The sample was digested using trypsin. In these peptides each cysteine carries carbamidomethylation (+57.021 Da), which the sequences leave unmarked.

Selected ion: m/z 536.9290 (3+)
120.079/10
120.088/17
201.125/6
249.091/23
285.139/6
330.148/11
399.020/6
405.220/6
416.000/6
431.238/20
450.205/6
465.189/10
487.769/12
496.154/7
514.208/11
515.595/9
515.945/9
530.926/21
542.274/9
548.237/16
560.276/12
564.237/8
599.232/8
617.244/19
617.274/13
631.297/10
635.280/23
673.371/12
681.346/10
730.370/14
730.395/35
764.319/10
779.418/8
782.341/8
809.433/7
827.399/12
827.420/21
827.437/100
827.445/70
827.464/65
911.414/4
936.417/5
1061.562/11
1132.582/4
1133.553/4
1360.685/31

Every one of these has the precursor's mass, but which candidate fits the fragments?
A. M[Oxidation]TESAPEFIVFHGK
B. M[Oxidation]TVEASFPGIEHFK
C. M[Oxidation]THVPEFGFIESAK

Answer: B
Count the b and y ions that match: 2 for A, 13 for B and 2 for C.

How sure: 0.99
Interpreted peaks: y7+ 827.445 | y6+ 730.395 | y12+ 1360.685 | b2+ 249.091 | b6+ 635.280 | precursor-H2O+++ 530.926 | y3+ 431.238 | b5+ 548.237 | y4+ 560.276 | y5+ 673.371 | b3-H2O+ 330.148 | y9+ 1061.562 | Imm-F 120.079 | b7-H2O+ 764.319 | precursor-CH4SO+++ 515.595 | y4-H2O+ 542.274 | b7+ 782.341 | y7-H2O+ 809.433 | y7-H2O++ 405.220 | TV internal 201.125 | b9+ 936.417 | y10+ 1132.582